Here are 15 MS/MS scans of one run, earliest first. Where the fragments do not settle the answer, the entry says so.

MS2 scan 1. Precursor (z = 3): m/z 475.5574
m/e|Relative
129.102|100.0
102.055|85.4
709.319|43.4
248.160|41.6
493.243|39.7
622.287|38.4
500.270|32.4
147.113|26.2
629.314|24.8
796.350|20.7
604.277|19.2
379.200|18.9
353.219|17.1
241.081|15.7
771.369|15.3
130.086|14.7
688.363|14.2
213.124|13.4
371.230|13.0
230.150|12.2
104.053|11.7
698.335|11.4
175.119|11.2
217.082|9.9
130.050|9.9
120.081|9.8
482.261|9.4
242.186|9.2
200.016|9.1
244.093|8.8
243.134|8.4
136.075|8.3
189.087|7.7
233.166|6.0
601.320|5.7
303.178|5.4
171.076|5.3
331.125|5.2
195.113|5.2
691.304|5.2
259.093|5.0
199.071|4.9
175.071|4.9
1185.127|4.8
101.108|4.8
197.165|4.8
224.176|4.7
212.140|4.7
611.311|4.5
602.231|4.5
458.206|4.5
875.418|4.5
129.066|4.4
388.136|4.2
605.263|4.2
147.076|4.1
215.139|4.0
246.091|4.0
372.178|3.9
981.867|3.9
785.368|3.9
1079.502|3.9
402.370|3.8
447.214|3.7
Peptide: KLEEESSENMTK (confidence 99%)
Molecular formula: C57H97N15O25S | Calculated monoisotopic mass: 1423.6501 Da | Matched intensity: 81% | Taxon: Schistosoma mansoni
Fragment matches: 101.108: a1, 102.055: immonium E, 104.053: immonium M, 129.102: y1-H2O, 130.086: y1-NH3, 147.076: SS-CO internal, 147.113: y1, 175.071: SS internal, 189.087: ES-CO internal, 199.071: ES-H2O internal, 215.139: LE-CO internal, 217.082: ES internal, 224.176: b2-H2O, 230.150: y2-H2O, 241.081: EE-H2O internal, 242.186: b2, 243.134: LE internal, 244.093: EN internal, 246.091: NM internal, 248.160: y2, 259.093: EE internal, 331.125: SEN internal, 353.219: b3-H2O, 371.230: b3, 372.178: LEE internal, 379.200: y3, 388.136: EEE internal, 482.261: b4-H2O, 493.243: y4, 500.270: b4, 601.320: a5, 604.277: y5-H2O, 605.263: y5-NH3, 622.287: y5, 629.314: b5, 691.304: y6-H2O, 698.335: b6-H2O, 709.319: y6, 785.368: b7-H2O, 796.350: y7

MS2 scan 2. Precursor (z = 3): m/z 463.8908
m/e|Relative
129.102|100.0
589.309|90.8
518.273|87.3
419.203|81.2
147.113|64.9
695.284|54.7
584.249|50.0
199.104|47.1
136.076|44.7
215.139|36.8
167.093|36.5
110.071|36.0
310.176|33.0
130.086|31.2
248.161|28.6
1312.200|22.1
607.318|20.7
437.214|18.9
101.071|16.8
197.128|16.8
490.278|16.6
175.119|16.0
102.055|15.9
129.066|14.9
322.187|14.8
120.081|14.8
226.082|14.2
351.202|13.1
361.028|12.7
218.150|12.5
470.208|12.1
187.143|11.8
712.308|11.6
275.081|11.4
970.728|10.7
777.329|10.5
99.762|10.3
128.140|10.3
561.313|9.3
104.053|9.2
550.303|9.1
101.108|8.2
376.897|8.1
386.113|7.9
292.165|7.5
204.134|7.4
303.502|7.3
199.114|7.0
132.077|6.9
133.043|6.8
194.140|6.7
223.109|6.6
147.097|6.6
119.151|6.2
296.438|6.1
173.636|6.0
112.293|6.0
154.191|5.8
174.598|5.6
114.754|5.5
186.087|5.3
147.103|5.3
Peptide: no peptide assigned

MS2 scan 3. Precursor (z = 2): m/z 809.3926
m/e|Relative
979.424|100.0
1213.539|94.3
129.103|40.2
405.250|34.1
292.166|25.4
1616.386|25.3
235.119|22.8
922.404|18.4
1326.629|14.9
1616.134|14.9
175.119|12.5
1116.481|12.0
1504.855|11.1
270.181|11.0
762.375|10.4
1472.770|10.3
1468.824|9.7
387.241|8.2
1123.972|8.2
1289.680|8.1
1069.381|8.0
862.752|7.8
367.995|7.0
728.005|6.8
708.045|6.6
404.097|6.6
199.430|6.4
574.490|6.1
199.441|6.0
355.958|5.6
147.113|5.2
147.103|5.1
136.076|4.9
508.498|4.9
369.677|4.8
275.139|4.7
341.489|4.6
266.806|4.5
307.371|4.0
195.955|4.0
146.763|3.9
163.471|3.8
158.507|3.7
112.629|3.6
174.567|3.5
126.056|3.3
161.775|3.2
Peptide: YKLPHGC(cam)GTNSVER (confidence 99%)
Molecular formula: C68H108N22O22S | Calculated monoisotopic mass: 1616.7729 Da | Matched intensity: 58% | Taxon: Schistosoma mansoni
Fragment matches: 136.076: immonium Y, 175.119: y1, 235.119: PH internal, 275.139: b2-NH3, 292.166: b2, 387.241: b3-H2O, 405.250: b3, 762.375: y7, 922.404: y8, 979.424: y9, 1116.481: y10, 1213.539: y11, 1326.629: y12

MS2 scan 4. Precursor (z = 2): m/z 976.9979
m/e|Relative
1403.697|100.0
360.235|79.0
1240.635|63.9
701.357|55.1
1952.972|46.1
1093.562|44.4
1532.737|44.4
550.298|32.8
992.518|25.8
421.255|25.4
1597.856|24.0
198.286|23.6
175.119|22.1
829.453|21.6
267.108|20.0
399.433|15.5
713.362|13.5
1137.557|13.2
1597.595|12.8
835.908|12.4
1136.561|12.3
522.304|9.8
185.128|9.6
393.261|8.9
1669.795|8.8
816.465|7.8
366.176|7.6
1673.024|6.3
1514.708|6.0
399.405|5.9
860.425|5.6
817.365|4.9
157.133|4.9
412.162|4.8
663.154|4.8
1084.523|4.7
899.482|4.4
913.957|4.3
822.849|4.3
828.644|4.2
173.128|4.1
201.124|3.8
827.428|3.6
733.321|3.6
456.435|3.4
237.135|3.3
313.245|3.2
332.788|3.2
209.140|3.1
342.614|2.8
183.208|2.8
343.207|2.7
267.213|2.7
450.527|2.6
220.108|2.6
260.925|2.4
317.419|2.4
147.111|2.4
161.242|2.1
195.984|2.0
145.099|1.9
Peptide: ALVHEYFTYKPEDGKR (confidence 99%)
Molecular formula: C90H133N23O26 | Calculated monoisotopic mass: 1951.9792 Da | Matched intensity: 69% | Taxon: Schistosoma mansoni
Fragment matches: 157.133: a2, 175.119: y1, 185.128: b2, 209.140: VH-CO internal, 237.135: VH internal, 267.108: HE internal, 343.207: y3-NH3, 360.235: y3, 366.176: VHE internal, 393.261: a4, 421.255: b4, 522.304: a5, 550.298: b5, 701.357: y6, 713.362: b6, 829.453: y7, 860.425: b7, 992.518: y8, 1093.562: y9, 1240.635: y10, 1403.697: y11, 1532.737: y12, 1669.795: y13

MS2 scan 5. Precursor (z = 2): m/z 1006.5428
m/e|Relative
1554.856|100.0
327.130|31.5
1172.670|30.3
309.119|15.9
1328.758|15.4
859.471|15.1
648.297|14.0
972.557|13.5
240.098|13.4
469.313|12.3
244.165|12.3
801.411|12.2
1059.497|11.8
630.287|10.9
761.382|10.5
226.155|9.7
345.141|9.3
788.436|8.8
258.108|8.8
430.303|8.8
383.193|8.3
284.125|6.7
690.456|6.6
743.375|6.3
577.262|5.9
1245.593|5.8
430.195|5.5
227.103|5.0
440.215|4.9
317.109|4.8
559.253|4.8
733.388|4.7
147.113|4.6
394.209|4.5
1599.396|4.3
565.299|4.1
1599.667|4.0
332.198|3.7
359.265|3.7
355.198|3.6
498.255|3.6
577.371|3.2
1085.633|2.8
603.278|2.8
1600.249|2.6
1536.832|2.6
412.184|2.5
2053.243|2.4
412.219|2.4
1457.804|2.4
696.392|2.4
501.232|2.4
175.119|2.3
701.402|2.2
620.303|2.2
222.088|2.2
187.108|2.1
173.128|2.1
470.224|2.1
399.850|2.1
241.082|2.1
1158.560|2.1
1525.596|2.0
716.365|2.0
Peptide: EQSLPEGVSIIASTMPKPK (confidence 99%)
Molecular formula: C88H150N22O29S | Calculated monoisotopic mass: 2011.0660 Da | Matched intensity: 62% | Taxon: Schistosoma mansoni
Fragment matches: 147.113: y1, 187.108: VS internal, 226.155: y2-H2O, 227.103: PE internal, 240.098: b2-H2O, 241.082: b2-NH3, 244.165: y2, 258.108: b2, 284.125: PEG internal, 327.130: b3-H2O, 345.141: b3, 383.193: PEGV internal, 440.215: b4-H2O, 469.313: y4, 470.224: PEGVS internal, 701.402: y6, 788.436: y7, 859.471: y8, 972.557: y9, 1085.633: y10, 1172.670: y11, 1328.758: y13, 1457.804: y14, 1536.832: y15-H2O, 1554.856: y15

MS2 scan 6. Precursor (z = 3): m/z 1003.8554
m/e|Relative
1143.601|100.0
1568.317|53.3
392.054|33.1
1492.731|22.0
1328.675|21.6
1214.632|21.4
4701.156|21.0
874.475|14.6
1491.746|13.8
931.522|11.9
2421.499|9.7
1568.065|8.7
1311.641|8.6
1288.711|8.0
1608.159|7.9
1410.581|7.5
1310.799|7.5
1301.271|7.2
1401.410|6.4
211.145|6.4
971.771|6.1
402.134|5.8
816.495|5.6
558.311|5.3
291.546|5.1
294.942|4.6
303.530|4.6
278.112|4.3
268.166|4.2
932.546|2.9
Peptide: KKVGADFQPIGFMVYNAPDDLNTLLSR (confidence 90%)
Molecular formula: C136H213N35O40S | Calculated monoisotopic mass: 3008.5430 Da | Matched intensity: 50%
Fragment matches: 211.145: PI internal, 268.166: PIG internal, 278.112: YN internal, 816.495: y7, 874.475: b8, 931.522: y8, 1143.601: y10, 1214.632: y11, 1288.711: b12, 1311.641: y12-NH3, 1328.675: y12, 1491.746: y13

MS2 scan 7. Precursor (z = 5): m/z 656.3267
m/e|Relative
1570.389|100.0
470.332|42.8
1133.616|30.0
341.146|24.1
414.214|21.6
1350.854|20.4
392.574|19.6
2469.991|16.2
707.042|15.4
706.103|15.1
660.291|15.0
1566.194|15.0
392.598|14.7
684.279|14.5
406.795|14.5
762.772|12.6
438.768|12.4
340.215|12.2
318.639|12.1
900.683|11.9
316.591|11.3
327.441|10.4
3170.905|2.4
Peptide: YLHFPDHFFDILC(cam)PDQVYNEEKPILK (confidence 60%)
Fragment matches: 341.146: PDQ internal, 414.214: b3, 470.332: y4, 660.291: b10++, 1133.616: y9

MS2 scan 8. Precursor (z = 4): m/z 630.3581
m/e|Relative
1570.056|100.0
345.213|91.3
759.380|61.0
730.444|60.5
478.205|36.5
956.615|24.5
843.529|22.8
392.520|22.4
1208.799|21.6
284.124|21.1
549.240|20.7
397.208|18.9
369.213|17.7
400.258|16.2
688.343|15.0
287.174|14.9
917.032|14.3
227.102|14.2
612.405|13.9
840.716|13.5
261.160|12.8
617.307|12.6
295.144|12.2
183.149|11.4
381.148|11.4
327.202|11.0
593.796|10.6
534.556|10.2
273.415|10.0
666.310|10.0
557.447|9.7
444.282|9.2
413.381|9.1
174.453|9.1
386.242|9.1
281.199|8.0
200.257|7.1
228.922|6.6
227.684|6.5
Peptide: APGGHEPLPEGIFFLLLTGKVPTK (confidence 90%)
Molecular formula: C120H188N28O31 | Calculated monoisotopic mass: 2517.3995 Da | Matched intensity: 53% | Taxon: Schistosoma mansoni
Fragment matches: 284.124: PEG internal, 287.174: TGK internal, 327.202: y3-H2O, 345.213: y3, 381.148: GGHE internal, 386.242: TGKV internal, 397.208: LPEG internal, 400.258: LTGK internal, 444.282: y4, 478.205: PGGHE internal, 549.240: b6, 730.444: y7, 759.380: b8, 843.529: y8, 956.615: y9

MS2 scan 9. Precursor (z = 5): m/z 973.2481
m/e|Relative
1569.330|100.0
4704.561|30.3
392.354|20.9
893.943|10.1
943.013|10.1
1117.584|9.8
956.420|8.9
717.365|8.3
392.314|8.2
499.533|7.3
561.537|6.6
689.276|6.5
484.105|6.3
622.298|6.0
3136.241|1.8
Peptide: not identified

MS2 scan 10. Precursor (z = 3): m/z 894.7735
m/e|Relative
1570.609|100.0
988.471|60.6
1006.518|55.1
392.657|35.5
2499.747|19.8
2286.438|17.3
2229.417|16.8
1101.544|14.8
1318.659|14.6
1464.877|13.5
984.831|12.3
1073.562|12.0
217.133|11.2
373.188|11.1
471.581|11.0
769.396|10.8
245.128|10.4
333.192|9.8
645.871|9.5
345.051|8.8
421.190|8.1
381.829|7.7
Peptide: REPFGLC(cam)AGIGAWNFPFQMAVWK (confidence 60%)
Fragment matches: 333.192: y2, 373.188: y6-NH3++, 988.471: b9, 1006.518: y8, 1073.562: a10, 1101.544: b10

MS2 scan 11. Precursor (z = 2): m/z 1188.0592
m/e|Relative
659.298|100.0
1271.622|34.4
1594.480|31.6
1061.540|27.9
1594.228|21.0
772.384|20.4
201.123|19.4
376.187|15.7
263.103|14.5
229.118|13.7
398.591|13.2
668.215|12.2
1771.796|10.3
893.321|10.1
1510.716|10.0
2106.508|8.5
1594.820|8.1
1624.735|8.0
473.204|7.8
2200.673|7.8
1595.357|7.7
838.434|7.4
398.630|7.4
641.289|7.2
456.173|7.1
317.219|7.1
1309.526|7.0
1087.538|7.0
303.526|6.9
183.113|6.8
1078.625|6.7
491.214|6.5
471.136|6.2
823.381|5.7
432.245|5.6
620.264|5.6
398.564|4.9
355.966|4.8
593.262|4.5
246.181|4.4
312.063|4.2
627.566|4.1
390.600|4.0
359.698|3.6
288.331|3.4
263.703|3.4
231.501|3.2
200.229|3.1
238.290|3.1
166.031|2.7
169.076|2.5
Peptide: EVFDLFDFWDGRDGMIDAVK (confidence 90%)
Molecular formula: C109H155N25O33S | Calculated monoisotopic mass: 2374.0940 Da | Matched intensity: 23%
Fragment matches: 201.123: a2, 229.118: b2, 246.181: y2, 317.219: y3, 376.187: b3, 432.245: y4, 473.204: b4-H2O, 491.214: b4, 1061.540: y10, 1624.735: y14, 1771.796: y15

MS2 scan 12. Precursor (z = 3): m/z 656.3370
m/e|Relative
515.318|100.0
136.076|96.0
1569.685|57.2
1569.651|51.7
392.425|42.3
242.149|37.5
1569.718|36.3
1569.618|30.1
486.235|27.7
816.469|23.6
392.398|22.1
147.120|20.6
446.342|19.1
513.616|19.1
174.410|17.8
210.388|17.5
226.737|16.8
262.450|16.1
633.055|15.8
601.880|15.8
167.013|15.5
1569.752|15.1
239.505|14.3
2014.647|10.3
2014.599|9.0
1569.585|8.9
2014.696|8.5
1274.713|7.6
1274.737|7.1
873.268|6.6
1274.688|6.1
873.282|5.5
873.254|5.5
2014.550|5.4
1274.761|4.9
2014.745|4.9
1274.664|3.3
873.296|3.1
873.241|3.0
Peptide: (ac)-MLQAIYPYEGPFPGTLK (confidence 60%)
Fragment matches: 136.076: immonium Y, 486.235: b4, 515.318: y5, 816.469: y8

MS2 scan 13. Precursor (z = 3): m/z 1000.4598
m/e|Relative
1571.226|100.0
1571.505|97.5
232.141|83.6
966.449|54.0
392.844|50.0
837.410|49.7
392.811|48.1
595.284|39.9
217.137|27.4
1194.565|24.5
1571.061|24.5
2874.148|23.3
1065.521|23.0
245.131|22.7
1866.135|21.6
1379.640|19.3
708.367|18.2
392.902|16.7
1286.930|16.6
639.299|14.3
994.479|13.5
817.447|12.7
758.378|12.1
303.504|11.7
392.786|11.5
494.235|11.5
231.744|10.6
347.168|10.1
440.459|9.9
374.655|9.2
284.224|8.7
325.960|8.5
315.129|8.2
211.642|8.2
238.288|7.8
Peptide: MIIGDEELDQSFELGQEVEELTFDGR (confidence 90%)
Molecular formula: C129H199N31O49S | Calculated monoisotopic mass: 2998.3754 Da | Matched intensity: 42%
Fragment matches: 217.137: a2, 232.141: y2, 245.131: b2, 315.129: GQE internal, 347.168: y3, 494.235: y4, 595.284: y5, 708.367: y6, 837.410: y7, 966.449: y8, 1065.521: y9, 1194.565: y10, 1379.640: y12

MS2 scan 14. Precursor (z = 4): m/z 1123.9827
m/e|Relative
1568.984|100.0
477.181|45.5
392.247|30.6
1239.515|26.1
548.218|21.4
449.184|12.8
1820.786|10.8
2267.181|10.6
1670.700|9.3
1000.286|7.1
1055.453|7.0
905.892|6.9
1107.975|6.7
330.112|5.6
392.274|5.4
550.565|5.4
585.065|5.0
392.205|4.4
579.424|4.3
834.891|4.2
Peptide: (pyro)-QSMFALEPVDDFDLDHWGNFEPIHSLDDPSTMMEQMER (confidence 60%)
Fragment matches: 330.112: b3, 449.184: a4, 477.181: b4, 548.218: b5, 1239.515: y10

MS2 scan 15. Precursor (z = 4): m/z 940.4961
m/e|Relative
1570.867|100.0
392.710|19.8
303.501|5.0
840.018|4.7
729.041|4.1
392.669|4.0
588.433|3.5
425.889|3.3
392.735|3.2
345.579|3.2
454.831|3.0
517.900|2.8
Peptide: none found

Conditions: Sample: Schistosoma mansoni. The digestion used trypsin.